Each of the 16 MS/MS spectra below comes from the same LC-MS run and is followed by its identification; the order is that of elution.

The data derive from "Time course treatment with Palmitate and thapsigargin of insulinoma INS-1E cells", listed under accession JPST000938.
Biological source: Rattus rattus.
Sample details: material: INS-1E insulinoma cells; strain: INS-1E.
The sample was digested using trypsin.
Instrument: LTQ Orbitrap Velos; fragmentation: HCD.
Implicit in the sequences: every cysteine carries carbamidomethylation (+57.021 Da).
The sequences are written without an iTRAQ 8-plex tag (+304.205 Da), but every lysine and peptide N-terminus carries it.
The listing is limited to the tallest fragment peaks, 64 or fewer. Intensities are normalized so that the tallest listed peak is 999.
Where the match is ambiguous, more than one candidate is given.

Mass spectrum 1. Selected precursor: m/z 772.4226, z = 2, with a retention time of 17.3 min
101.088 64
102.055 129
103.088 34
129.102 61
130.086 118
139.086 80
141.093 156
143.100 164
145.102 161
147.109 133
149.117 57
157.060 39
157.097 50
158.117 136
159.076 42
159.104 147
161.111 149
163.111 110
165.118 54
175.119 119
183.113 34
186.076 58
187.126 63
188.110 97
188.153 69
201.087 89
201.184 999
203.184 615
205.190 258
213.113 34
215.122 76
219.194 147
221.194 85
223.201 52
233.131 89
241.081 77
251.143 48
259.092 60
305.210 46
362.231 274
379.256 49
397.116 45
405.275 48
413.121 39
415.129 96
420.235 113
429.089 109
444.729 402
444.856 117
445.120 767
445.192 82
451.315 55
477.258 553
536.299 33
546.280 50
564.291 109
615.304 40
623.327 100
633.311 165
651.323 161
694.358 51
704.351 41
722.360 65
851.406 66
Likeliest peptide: GDSSAEELK (0.99)
Bond coverage: 7 of 8 | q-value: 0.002 | Residues the ladder does not order: E7-L8
What each peak is: 102.055 immonium E; 305.210 whole tag; 362.231 b1; 451.315 y1; 477.258 b2; 536.299 a3; 546.280 b3-H2O; 564.291 b3; 623.327 a4; 633.311 b4-H2O; 651.323 b4; 694.358 a5; 704.351 b5-H2O; 722.360 b5; 851.406 b6

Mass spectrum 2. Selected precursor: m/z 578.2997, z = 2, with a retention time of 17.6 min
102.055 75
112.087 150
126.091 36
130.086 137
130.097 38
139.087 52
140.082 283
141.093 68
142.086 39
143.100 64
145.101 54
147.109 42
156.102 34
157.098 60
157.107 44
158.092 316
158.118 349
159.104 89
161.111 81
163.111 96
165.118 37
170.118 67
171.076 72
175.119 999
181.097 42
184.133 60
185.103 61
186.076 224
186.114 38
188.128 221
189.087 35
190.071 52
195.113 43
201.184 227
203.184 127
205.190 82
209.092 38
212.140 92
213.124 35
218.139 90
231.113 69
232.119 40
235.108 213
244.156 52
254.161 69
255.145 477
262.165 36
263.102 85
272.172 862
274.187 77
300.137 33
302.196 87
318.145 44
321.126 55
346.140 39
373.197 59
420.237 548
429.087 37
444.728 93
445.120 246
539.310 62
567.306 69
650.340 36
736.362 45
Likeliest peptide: DFTSEPR (0.98)
Bond coverage: 4 of 6 | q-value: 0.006 | Residues the ladder does not order: T3-E5
What each peak is: 102.055 immonium E; 112.087 immonium R-NH3; 157.107 y1-H2O; 158.092 y1-NH3; 171.076 int TS-H2O; 175.119 y1; 189.087 int TS; 254.161 y2-H2O; 255.145 y2-NH3; 272.172 y2; 420.237 b1; 539.310 a2; 567.306 b2; 650.340 b3-H2O; 736.362 y6

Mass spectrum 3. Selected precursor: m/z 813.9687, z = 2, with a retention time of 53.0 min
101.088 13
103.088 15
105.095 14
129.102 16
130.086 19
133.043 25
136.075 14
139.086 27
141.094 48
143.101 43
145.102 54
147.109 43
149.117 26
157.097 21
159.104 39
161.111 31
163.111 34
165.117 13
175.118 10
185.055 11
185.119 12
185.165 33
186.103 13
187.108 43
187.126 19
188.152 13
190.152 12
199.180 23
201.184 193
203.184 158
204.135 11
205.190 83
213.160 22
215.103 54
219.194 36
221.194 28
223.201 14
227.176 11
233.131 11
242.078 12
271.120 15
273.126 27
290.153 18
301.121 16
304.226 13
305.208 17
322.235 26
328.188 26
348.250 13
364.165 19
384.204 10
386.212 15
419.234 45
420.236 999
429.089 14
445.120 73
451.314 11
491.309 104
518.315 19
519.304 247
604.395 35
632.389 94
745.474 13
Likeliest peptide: DVIIVDCGK (0.99)
Bond coverage: 5 of 8 | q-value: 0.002 | Residues the ladder does not order: V5-G8
What each peak is: 133.043 immonium C(cam); 185.165 int VI-CO; 187.108 int VD-CO; 199.180 int II-CO; 213.160 int VI; 215.103 int VD; 227.176 int II; 305.208 whole tag; 328.188 int IVD; 420.236 b1; 451.314 y1; 491.309 a2; 519.304 b2; 604.395 a3; 632.389 b3; 745.474 b4

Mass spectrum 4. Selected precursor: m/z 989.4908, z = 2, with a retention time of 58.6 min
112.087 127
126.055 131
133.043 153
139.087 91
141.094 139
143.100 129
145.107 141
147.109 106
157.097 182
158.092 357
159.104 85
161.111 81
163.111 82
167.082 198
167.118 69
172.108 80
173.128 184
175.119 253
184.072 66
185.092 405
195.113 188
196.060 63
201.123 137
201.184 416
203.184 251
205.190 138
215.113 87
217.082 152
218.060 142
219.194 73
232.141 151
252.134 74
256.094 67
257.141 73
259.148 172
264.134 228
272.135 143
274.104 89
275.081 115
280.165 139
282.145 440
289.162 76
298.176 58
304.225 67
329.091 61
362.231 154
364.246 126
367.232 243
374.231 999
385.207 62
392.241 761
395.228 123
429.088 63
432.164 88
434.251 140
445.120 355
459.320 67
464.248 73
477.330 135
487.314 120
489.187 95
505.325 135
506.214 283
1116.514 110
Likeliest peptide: SILEDPPSISEGCGGR (0.90)
Bond coverage: 7 of 15 | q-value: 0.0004 | Residues the ladder does not order: L3-D5, P6-E11, G12-C13
What each peak is: 112.087 immonium R-NH3; 133.043 immonium C(cam); 158.092 y1-NH3; 175.119 y1; 215.113 y2-NH3; 232.141 y2; 256.094 int SEG-H2O; 264.134 int PPS-H2O; 272.135 y3-NH3; 274.104 int SEG; 275.081 int GCG; 280.165 int PSI-H2O; 282.145 int PPS; 289.162 y3; 298.176 int PSI; 364.246 a1; 385.207 int PSIS; 392.241 b1; 395.228 int PPSI; 432.164 y4-NH3; 477.330 a2; 487.314 b2-H2O; 489.187 y5-NH3; 505.325 b2; 506.214 y5; 1116.514 y11

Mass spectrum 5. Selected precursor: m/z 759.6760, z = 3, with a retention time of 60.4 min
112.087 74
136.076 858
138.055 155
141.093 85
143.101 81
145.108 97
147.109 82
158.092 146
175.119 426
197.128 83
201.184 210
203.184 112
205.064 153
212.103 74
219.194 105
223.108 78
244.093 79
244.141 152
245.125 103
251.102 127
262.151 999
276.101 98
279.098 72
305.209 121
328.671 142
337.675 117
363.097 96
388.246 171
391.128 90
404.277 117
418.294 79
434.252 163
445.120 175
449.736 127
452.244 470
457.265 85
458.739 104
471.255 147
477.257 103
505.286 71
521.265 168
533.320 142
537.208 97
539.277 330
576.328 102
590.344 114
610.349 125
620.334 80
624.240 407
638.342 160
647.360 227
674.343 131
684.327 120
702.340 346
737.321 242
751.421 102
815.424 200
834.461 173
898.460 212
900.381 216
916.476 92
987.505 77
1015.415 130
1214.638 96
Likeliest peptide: M[Oxidation]SYLTAM[Oxidation]GADYLSCDSR (0.99)
Bond coverage: 13 of 16 | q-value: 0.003 | Residues the ladder does not order: M7-A9, C14-D15
What each peak is: 112.087 immonium R-NH3; 136.076 immonium Y; 158.092 y1-NH3; 175.119 y1; 205.064 int M[Oxidation]G; 223.108 int SY-CO; 244.093 int GAD; 244.141 y2-H2O; 245.125 y2-NH3; 251.102 int SY; 262.151 y2; 276.101 int AM[Oxidation]G; 279.098 int DY; 305.209 whole tag; 363.097 int SCD; 391.128 int M[Oxidation]GAD; 452.244 b1; 521.265 b2-H2O; 537.208 y4; 539.277 b2; 624.240 y5; 638.342 b3-CH4SO; 674.343 a3; 684.327 b3-H2O; 702.340 b3; 737.321 y6; 751.421 b4-CH4SO; 815.424 b4; 898.460 b5-H2O; 900.381 y7; 916.476 b5; 987.505 b6; 1015.415 y8

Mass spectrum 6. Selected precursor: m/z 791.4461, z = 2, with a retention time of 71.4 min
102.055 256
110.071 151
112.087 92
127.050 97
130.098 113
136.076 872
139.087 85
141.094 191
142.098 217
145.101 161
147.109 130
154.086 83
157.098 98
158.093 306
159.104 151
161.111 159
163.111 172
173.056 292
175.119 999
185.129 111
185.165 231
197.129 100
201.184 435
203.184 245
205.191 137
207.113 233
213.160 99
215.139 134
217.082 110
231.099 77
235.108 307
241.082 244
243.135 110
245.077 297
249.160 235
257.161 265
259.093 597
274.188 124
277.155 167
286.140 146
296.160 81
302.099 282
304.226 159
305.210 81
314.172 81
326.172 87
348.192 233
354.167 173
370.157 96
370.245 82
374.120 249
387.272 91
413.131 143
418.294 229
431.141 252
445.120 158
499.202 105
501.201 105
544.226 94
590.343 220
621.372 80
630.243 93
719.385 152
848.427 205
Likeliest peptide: IGDEEIAYLVR (0.90)
Bond coverage: 8 of 10 | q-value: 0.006 | Residues the ladder does not order: G2-D3, A7-Y8
What each peak is: 102.055 immonium E; 112.087 immonium R-NH3; 136.076 immonium Y; 158.093 y1-NH3; 175.119 y1; 257.161 y2-NH3; 274.188 y2; 296.160 int EIA-H2O; 302.099 int GDE; 305.210 whole tag; 314.172 int EIA; 348.192 int IAY; 370.245 y3-NH3; 374.120 int DEE; 387.272 y3; 418.294 b1; 431.141 int GDEE; 590.343 b3; 621.372 y5; 719.385 b4; 848.427 b5

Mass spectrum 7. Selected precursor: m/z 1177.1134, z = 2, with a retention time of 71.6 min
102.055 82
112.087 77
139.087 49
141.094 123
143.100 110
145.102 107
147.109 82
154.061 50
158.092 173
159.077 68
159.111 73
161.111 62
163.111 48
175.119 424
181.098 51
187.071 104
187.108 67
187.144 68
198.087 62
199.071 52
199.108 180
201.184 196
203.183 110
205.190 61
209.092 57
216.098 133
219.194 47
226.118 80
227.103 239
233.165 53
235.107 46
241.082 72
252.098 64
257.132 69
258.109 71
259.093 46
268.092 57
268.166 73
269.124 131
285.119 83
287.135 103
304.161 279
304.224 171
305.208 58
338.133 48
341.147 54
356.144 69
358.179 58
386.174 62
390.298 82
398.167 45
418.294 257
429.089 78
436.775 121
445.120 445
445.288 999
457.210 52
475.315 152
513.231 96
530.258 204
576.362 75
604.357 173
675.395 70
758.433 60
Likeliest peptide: LGEATLFSQSAVSVEPEER (0.90)
Bond coverage: 7 of 18 | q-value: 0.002 | Residues the ladder does not order: T5-E15, P16-E17
What each peak is: 102.055 immonium E; 112.087 immonium R-NH3; 158.092 y1-NH3; 175.119 y1; 258.109 int GEA; 287.135 y2-NH3; 304.161 y2; 305.208 whole tag; 338.133 int EPE-H2O; 356.144 int EPE; 390.298 a1; 418.294 b1; 475.315 b2; 513.231 y4-NH3; 530.258 y4; 576.362 a3; 604.357 b3; 675.395 b4; 758.433 b5-H2O

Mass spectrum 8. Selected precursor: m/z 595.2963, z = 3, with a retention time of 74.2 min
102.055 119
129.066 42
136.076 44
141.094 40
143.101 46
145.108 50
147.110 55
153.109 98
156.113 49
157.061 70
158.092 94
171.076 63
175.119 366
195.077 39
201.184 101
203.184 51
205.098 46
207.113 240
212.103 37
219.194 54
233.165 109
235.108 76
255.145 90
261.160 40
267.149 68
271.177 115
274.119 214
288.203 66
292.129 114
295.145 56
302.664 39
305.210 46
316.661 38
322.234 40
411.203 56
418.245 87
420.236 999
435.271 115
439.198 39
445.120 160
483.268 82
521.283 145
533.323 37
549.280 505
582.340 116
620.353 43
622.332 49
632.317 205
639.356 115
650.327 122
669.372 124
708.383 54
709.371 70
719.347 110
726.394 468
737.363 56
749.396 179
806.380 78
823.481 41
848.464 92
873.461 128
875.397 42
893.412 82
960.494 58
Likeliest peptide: DETSSSFGSFFLR (0.99)
Bond coverage: 12 of 12 | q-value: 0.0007 | Residues the ladder does not order: none
What each peak is: 102.055 immonium E; 158.092 y1-NH3; 175.119 y1; 205.098 int FG; 207.113 int SF-CO; 233.165 int FL-CO; 235.108 int SF; 261.160 int FL; 267.149 int FF-CO; 271.177 y2-NH3; 274.119 int SFG-H2O; 288.203 y2; 292.129 int SFG; 295.145 int FF; 305.210 whole tag; 418.245 y3-NH3; 420.236 b1; 435.271 y3; 439.198 int FGSF; 521.283 a2; 549.280 b2; 582.340 y4; 622.332 a3; 632.317 b3-H2O; 650.327 b3; 669.372 y5; 708.383 y6-H2O; 709.371 y6-NH3; 719.347 b4-H2O; 726.394 y6; 737.363 b4; 806.380 b5-H2O; 873.461 y7; 893.412 b6-H2O; 960.494 y8

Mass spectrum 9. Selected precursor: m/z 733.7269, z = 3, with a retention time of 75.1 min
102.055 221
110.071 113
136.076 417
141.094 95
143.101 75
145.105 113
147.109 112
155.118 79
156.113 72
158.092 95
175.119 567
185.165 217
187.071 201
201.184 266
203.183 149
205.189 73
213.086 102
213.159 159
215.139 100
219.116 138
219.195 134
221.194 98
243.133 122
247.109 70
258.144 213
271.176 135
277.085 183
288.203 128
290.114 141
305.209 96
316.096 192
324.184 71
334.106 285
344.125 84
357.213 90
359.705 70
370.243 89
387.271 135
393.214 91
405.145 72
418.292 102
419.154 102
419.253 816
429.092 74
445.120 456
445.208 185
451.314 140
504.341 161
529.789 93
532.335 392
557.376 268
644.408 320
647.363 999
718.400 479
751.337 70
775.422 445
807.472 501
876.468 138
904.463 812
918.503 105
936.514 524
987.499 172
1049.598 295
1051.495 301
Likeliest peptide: NIDAGEM[Oxidation]VIEYSGIVIR (0.99)
Bond coverage: 15 of 16 | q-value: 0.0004 | Residues the ladder does not order: G13-I14
What each peak is: 102.055 immonium E; 136.076 immonium Y; 158.092 y1-NH3; 175.119 y1; 185.165 int VI-CO; 187.071 int DA; 213.159 int VI; 215.139 int IE-CO; 219.116 int M[Oxidation]V-CO; 243.133 int IE; 247.109 int M[Oxidation]V; 258.144 int SGI; 271.176 y2-NH3; 277.085 int EM[Oxidation]; 288.203 y2; 305.209 whole tag; 316.096 int GEM[Oxidation]-H2O; 334.106 int GEM[Oxidation]; 357.213 int SGIV; 370.243 y3-NH3; 387.271 y3; 405.145 int AGEM[Oxidation]; 419.253 b1; 504.341 a2; 532.335 b2; 557.376 y5; 644.408 y6; 647.363 b3; 718.400 b4; 775.422 b5; 807.472 y7; 876.468 a6; 904.463 b6; 918.503 y8-H2O; 936.514 y8; 987.499 b7-CH4SO; 1049.598 y9; 1051.495 b7

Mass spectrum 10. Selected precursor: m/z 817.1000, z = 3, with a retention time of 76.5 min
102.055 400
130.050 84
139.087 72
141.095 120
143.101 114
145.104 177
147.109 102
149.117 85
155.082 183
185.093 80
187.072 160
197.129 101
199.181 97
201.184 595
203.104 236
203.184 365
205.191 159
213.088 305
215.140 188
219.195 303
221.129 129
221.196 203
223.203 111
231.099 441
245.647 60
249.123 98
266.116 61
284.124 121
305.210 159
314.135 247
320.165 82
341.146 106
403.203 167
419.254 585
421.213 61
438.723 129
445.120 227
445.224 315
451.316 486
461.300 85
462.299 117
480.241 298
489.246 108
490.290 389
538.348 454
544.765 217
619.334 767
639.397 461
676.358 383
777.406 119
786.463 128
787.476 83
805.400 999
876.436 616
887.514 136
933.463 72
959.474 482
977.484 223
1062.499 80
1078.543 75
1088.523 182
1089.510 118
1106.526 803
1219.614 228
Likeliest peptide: NAEGEATELITETFTSK (0.99)
Bond coverage: 14 of 16 | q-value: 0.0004 | Residues the ladder does not order: I10-E12
What each peak is: 102.055 immonium E; 187.072 int EG; 197.129 int IT-H2O; 203.104 int TE-CO; 213.088 int TE-H2O; 215.140 int IT; 221.129 int TF-CO; 231.099 int TE; 249.123 int TF; 305.210 whole tag; 419.254 b1; 445.224 int ITET; 451.316 y1; 462.299 a2; 490.290 b2; 538.348 y2; 619.334 b3; 639.397 y3; 676.358 b4; 777.406 a5; 786.463 y4; 787.476 y4 isotope; 805.400 b5; 876.436 b6; 887.514 y5; 959.474 b7-H2O; 977.484 b7; 1078.543 a8; 1088.523 b8-H2O; 1089.510 b8-NH3; 1106.526 b8; 1219.614 b9

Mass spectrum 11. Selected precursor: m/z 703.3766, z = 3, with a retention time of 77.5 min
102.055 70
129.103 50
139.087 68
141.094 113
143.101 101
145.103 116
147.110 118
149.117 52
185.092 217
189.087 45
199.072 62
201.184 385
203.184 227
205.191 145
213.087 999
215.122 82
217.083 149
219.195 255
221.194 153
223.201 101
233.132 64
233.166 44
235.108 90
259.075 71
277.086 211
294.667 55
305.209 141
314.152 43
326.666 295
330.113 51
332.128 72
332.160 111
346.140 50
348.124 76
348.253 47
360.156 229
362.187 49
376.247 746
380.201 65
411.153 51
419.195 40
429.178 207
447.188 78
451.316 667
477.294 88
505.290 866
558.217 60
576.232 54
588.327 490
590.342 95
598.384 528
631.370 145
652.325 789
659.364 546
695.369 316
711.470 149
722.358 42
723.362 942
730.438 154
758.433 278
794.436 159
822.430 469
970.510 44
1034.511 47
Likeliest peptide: AEM[Oxidation]AVPDFSELFK (0.99)
Bond coverage: 9 of 12 | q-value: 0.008 | Residues the ladder does not order: P6-D7, F8-E10
What each peak is: 102.055 immonium E; 185.092 int PD-CO; 189.087 int SE-CO; 199.072 int SE-H2O; 213.087 int PD; 217.083 int SE; 235.108 int FS; 259.075 int EM[Oxidation]-H2O; 277.086 int EM[Oxidation]; 305.209 whole tag; 330.113 int EM[Oxidation]A-H2O; 348.124 int EM[Oxidation]A; 348.253 a1; 360.156 int PDF; 376.247 b1; 447.188 int EM[Oxidation]AV; 451.316 y1; 477.294 a2; 505.290 b2; 576.232 int PDFSE; 588.327 b3-CH4SO; 598.384 y2; 652.325 b3; 659.364 b4-CH4SO; 695.369 a4; 711.470 y3; 723.362 b4; 758.433 b5-CH4SO; 794.436 a5; 822.430 b5; 970.510 b7-CH4SO; 1034.511 b7

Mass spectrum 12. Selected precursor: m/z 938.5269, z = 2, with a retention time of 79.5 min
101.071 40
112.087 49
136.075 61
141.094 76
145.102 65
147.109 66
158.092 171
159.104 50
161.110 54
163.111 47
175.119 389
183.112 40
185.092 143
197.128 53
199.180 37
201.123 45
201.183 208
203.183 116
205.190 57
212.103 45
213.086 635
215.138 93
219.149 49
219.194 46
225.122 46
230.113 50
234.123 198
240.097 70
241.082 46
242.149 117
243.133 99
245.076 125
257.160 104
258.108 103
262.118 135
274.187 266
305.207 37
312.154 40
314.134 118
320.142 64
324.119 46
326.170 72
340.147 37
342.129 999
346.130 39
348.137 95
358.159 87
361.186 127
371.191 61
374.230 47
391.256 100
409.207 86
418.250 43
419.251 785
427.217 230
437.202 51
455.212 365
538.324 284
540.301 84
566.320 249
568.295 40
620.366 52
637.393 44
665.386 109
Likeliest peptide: NFVLPDEIIQEVR (0.90)
Bond coverage: 5 of 12 | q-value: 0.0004 | Residues the ladder does not order: L4-E11
What each peak is: 101.071 immonium Q; 112.087 immonium R-NH3; 158.092 y1-NH3; 175.119 y1; 257.160 y2-NH3; 274.187 y2; 305.207 whole tag; 324.119 int PDE-H2O; 326.170 int LPD; 340.147 int DEI-H2O; 342.129 int PDE; 358.159 int DEI; 371.191 int IQE; 391.256 a1; 419.251 b1; 455.212 int LPDE; 538.324 a2; 566.320 b2; 568.295 int PDEII; 637.393 a3; 665.386 b3

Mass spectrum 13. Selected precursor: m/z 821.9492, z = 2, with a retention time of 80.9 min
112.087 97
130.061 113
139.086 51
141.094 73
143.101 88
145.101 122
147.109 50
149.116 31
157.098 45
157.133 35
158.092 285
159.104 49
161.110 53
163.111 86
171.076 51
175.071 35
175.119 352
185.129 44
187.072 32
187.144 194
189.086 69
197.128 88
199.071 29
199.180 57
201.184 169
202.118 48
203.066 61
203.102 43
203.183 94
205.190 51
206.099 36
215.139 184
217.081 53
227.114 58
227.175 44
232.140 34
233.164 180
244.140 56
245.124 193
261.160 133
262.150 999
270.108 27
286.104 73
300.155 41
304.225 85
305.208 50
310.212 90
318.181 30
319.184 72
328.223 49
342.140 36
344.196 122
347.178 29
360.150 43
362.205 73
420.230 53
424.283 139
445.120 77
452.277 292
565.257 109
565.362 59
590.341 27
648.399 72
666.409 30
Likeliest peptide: FITLLADTSDSR (0.99)
Bond coverage: 6 of 11 | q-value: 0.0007 | Residues the ladder does not order: L4-D7, T8-D10
What each peak is: 112.087 immonium R-NH3; 157.133 int LA-CO; 158.092 y1-NH3; 171.076 int TS-H2O; 175.071 int SD-CO; 175.119 y1; 185.129 int LA; 187.072 int AD; 187.144 int IT-CO; 189.086 int TS; 197.128 int IT-H2O; 199.071 int DT-H2O; 199.180 int LL-CO; 203.066 int SD; 215.139 int IT; 217.081 int DT; 227.175 int LL; 244.140 y2-H2O; 245.124 y2-NH3; 262.150 y2; 300.155 int LAD; 305.208 whole tag; 310.212 int ITL-H2O; 328.223 int ITL; 360.150 y3-NH3; 424.283 a1; 452.277 b1; 565.257 y5; 565.362 b2; 648.399 b3-H2O; 666.409 b3

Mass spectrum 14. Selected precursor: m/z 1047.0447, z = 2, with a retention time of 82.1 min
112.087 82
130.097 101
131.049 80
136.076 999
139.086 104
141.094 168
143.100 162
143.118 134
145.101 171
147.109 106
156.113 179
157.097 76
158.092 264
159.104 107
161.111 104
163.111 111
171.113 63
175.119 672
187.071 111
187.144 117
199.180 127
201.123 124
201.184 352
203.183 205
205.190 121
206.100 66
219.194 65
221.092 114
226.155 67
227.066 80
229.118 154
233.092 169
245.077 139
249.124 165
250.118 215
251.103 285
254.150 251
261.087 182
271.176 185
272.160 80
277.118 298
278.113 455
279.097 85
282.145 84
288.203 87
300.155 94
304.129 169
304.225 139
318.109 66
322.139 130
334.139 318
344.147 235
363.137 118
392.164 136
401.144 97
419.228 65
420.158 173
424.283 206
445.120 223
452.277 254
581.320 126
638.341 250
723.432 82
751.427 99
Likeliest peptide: FEGIVEDYNYGTLLR (0.90)
Bond coverage: 6 of 14 | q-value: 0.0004 | Residues the ladder does not order: V5-L13
What each peak is: 112.087 immonium R-NH3; 136.076 immonium Y; 158.092 y1-NH3; 175.119 y1; 254.150 int GTL-H2O; 271.176 y2-NH3; 272.160 int GTL; 282.145 int EGI-H2O; 288.203 y2; 300.155 int EGI; 304.129 int YGT-H2O; 322.139 int YGT; 344.147 int VED; 424.283 a1; 452.277 b1; 581.320 b2; 638.341 b3; 723.432 a4; 751.427 b4

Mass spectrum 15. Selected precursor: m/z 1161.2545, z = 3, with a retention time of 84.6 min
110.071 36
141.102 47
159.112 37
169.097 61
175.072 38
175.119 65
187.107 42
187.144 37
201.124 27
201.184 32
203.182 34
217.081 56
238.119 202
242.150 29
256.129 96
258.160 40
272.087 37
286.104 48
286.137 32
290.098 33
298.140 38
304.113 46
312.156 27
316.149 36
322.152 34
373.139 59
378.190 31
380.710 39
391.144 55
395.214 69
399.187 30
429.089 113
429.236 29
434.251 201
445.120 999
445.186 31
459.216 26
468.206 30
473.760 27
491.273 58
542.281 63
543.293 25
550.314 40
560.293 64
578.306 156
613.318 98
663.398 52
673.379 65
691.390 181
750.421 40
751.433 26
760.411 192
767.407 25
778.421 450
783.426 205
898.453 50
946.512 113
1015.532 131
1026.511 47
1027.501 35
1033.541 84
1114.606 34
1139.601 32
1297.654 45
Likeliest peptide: EGSLSPASVSSDTLSDLGISALQDGLAFHM[Oxidation]R (0.90)
Bond coverage: 10 of 30 | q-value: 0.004 | Residues the ladder does not order: P6-A7, V9-F28
What each peak is: 110.071 immonium H; 175.119 y1; 238.119 int SPA-H2O; 242.150 int GLA; 256.129 int SPA; 258.160 y2-CH4SO; 272.087 int SSD-H2O; 286.104 int SDT-H2O; 286.137 int DLG; 290.098 int SSD; 298.140 int LSD-H2O; 304.113 int SDT; 316.149 int LSD; 322.152 y2; 391.144 int SSDT; 395.214 y3-CH4SO; 429.236 int LSDL; 434.251 b1; 459.216 y3; 491.273 b2; 542.281 y4-CH4SO; 543.293 y4-CH4SO isotope; 550.314 a3; 560.293 b3-H2O; 578.306 b3; 613.318 y5-CH4SO; 663.398 a4; 673.379 b4-H2O; 691.390 b4; 750.421 a5; 751.433 a5 isotope; 760.411 b5-H2O; 778.421 b5; 783.426 y7-CH4SO; 898.453 y8-CH4SO; 946.512 b7; 1015.532 b8-H2O; 1026.511 y9-CH4SO; 1027.501 y9-CH4SO isotope; 1033.541 b8; 1114.606 b9-H2O; 1139.601 y10-CH4SO; 1297.654 y12-CH4SO

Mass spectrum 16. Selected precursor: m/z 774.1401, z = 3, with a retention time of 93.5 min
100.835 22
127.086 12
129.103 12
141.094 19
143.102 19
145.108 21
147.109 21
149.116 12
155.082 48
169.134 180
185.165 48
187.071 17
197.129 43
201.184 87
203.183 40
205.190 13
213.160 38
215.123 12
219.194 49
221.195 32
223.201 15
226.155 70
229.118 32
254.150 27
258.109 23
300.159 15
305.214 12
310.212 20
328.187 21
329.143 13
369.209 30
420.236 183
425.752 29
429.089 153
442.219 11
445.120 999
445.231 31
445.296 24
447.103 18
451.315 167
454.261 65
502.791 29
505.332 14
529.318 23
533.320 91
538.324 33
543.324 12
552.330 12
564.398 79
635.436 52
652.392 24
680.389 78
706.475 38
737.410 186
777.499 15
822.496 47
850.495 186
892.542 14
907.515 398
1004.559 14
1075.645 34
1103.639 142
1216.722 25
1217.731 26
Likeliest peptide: DIFGLGPVLVLDAAALK (0.99)
Bond coverage: 15 of 16 | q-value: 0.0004 | Residues the ladder does not order: V10-L11
What each peak is: 127.086 int GP-CO; 155.082 int GP; 169.134 int PV-CO; 185.165 int VL-CO; 187.071 int DA; 197.129 int PV; 213.160 int VL; 229.118 int LD; 254.150 int GPV; 258.109 int DAA; 300.159 int LDA; 305.214 whole tag; 310.212 int PVL; 328.187 int VLD; 329.143 int DAAA; 420.236 b1; 451.315 y1; 505.332 a2; 533.320 b2; 564.398 y2; 635.436 y3; 652.392 a3; 680.389 b3; 706.475 y4; 737.410 b4; 777.499 y5; 822.496 a5; 850.495 b5; 892.542 y6; 907.515 b6; 1004.559 b7; 1075.645 a8; 1103.639 b8; 1216.722 b9; 1217.731 b9 isotope